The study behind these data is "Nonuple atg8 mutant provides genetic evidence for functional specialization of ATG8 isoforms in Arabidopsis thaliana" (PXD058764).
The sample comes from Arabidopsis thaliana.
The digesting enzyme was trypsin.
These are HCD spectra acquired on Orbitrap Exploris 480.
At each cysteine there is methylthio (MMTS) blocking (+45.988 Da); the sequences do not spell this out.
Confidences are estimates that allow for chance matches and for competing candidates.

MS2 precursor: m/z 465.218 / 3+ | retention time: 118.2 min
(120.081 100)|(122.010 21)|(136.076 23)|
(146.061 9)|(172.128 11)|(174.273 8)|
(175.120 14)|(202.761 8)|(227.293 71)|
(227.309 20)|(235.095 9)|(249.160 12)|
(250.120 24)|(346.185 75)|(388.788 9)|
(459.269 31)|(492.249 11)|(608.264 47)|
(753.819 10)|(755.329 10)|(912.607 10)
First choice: NYLTFFCLGNR, high
Modifications: only the fixed ones; Intensity explained: 63%; Residues the ladder does not order: N1-T4, G9-N10
Labelled peaks: 120.08: Imm-F | 136.08: Imm-Y | 175.12: y1 | 250.12: a2 | 346.19: y3 | 459.27: y4 | 492.25: b4 | 608.26: y5 | 755.33: y6